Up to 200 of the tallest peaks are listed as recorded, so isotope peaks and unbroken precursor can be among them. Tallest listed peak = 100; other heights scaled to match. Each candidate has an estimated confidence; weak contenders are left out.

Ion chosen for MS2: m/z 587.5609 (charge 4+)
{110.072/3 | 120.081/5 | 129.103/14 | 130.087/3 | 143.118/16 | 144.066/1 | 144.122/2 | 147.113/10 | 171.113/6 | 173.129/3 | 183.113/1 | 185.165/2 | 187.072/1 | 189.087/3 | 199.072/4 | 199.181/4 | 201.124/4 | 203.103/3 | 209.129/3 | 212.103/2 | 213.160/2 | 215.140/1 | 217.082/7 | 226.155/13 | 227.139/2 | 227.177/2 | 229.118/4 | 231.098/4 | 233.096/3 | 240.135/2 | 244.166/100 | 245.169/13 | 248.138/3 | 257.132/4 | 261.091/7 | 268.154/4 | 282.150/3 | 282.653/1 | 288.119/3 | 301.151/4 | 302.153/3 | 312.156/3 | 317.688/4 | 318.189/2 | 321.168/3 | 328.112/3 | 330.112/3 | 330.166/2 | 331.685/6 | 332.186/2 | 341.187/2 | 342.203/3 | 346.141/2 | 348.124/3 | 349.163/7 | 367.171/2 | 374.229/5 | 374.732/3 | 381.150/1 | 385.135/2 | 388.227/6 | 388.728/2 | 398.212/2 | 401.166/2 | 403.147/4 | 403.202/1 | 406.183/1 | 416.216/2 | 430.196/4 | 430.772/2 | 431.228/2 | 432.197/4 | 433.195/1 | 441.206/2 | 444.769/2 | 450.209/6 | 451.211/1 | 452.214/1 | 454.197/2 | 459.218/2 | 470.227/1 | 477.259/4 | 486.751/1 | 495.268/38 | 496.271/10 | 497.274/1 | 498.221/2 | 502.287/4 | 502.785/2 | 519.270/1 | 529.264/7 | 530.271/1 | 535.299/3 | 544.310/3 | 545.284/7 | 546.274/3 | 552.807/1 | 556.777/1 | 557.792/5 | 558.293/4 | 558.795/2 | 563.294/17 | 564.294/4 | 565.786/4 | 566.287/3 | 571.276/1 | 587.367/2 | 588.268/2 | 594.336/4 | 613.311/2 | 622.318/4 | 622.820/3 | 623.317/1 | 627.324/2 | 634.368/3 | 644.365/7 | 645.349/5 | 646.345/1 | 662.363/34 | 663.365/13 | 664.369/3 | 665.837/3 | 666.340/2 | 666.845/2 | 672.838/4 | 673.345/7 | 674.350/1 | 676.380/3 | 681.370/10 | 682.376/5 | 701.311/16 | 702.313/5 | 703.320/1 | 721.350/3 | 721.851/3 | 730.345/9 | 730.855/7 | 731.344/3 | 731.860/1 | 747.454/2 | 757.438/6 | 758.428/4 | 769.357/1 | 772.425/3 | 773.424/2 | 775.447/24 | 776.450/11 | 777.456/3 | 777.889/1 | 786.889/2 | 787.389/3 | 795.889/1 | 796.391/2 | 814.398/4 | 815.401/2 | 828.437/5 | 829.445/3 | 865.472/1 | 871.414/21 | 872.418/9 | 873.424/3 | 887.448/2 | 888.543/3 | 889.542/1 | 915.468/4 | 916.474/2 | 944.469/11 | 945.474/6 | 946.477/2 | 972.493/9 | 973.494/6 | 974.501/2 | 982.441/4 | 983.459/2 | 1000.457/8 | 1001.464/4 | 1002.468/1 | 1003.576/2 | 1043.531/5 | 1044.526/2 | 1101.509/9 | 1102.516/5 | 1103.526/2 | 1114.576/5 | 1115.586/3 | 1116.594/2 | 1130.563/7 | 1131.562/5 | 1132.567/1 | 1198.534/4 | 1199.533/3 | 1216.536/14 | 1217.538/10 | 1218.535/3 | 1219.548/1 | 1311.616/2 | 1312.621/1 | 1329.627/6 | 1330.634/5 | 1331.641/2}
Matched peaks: 110.072 H immonium, 129.103 y1-H2O, 130.087 y1-NH3, 147.113 y1, 185.165 LV-CO internal, 187.072 EG internal, 189.087 DT-CO internal, 199.072 DT-H2O internal, 199.181 LL-CO internal, 201.124 LD-CO internal, 203.103 TE-CO internal, 212.103 b2, 213.160 LV internal, 215.140 TL internal, 217.082 DT internal, 226.155 y2-H2O, 227.139 y2-NH3, 227.177 LL internal, 229.118 LD internal, 231.098 TE internal, 244.166 y2, 245.169 y2 iso1, 282.150 b5 2+, 282.653 b5 2+ iso1, 288.119 TEG internal, 301.151 KGD internal, 312.156 LDT-H2O internal, 321.168 a3, 330.166 LDT internal, 331.685 b6 2+, 332.186 b6 2+ iso1, 342.203 LLD internal, 349.163 b3, 388.227 b7 2+, 388.728 b7 2+ iso1, 401.166 GDVE internal, 403.147 DTEG internal, 416.216 y4, 430.196 EKGD internal, 432.197 b4-H2O, 444.769 b8 2+, 450.209 b4, 451.211 b4 iso1, 502.287 b9 2+, 502.785 b9 2+ iso1, 535.299 a5, 544.310 y5, 545.284 b5-H2O, 546.274 b5-NH3, 552.807 b10 2+, 557.792 y11 2+, 558.293 y11 2+ iso1, 558.795 y11 2+ iso2, 563.294 b5, 564.294 b5 iso1, 613.311 y12-H2O 2+, 622.318 y12 2+, 622.820 y12 2+ iso1, 623.317 y12 2+ iso2, 634.368 a6, 662.363 b6, 663.365 b6 iso1, 664.369 b6 iso2, 672.838 y13 2+, 721.350 y14-H2O 2+, 721.851 y14-H2O 2+ iso1, 730.345 y14 2+, 747.454 a7, 757.438 b7-H2O, 758.428 b7-NH3, 772.425 y7, 773.424 y7 iso1, 775.447 b7, 776.450 b7 iso1, 777.456 b7 iso2, 777.889 y15-H2O 2+, 786.889 y15 2+, 787.389 y15 2+ iso1, 887.448 y8, 944.469 y9, 945.474 y9 iso1, 946.477 y9 iso2, 1043.531 b20-H2O 2+, 1114.576 y11, 1115.586 y11 iso1, 1116.594 y11 iso2
Best match: PNHTLVLLDTEGLGDVEKGDPK
Posterior probability: 99%
Alternative assignments: none close
Modified residues: none
Chemical formula: C102H167N27O36
Explained intensity: 52%
Protein match: Guanylate-binding protein 6 (GBP6, Q6ZN66)
Location: 89-110
Protein's organism: Homo sapiens
Likely co-fragmented peptide: GLMESISAGSFSVPGGHK/3 at m/z 587.63, with 171.113 b2, 302.153 b3, 398.212 y4, 495.268 y5, 594.336 y6, 681.370 y7, 828.437 y8, 915.468 y9, 972.493 y10, 1130.563 y12

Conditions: Sample origin: Homo sapiens. Proteins were cut into peptides with trypsin. Fragmentation was carried out by HCD.